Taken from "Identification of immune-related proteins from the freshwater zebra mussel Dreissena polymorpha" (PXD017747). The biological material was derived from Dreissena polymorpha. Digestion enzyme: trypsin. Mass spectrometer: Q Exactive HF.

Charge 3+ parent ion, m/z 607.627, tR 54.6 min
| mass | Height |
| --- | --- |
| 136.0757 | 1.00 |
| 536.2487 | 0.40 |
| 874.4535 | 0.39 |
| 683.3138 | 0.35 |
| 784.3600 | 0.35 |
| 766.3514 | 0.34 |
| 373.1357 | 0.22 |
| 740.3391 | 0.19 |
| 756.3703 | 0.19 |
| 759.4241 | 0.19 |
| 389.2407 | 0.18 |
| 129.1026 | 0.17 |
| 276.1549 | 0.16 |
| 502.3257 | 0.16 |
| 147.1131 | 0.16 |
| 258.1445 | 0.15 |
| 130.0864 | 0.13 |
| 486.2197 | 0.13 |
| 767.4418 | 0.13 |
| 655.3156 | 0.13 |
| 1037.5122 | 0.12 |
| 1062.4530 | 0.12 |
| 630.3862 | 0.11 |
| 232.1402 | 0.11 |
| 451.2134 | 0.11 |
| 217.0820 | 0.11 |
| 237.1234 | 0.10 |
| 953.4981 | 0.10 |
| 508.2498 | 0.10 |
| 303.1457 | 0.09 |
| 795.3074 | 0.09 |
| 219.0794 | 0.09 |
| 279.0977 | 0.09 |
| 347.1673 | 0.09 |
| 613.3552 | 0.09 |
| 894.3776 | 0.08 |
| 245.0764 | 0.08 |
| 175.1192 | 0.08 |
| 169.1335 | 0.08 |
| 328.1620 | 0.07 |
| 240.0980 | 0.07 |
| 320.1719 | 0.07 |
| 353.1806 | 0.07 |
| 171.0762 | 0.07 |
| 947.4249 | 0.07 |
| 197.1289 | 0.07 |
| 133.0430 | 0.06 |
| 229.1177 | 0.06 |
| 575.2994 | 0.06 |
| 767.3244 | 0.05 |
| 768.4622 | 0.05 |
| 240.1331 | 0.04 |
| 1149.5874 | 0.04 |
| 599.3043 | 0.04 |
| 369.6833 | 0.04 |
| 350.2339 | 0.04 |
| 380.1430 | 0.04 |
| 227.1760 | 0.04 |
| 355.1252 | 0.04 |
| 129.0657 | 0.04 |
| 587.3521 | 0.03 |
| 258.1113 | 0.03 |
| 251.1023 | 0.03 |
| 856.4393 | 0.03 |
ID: YRSEFTYDEQLLEK
Reliability: 99%
Modifications: none | Elemental formula: C82H121N19O28 | Matched intensity: 73% | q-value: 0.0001 | Protein: C-type lectin domain-containing protein (DPMN_142366, A0A9D4GEB7) | Protein positions: 42-55
Annotated peaks: y1-H2O (129.1026), y1-NH3 (130.0864), imm(Y) (136.0757), y1 (147.1131), SE internal (217.0820), LL internal (227.1760), DE internal (245.0764), YD-CO internal (251.1023), y2-H2O (258.1445), y2 (276.1549), YD internal (279.0977), b2-NH3 (303.1457), b2 (320.1719), DEQ-H2O internal (355.1252), DEQ internal (373.1357), TYD internal (380.1430), y3 (389.2407), DEQL internal (486.2197), y4 (502.3257), a4 (508.2498), b4 (536.2487), y5-NH3 (613.3552), y5 (630.3862), a5 (655.3156), b5 (683.3138), a6 (756.3703), y6 (759.4241), b6-H2O (766.3514), b6 (784.3600), y7-H2O (856.4393), y7 (874.4535), b7 (947.4249), y8 (1037.5122), b8 (1062.4530)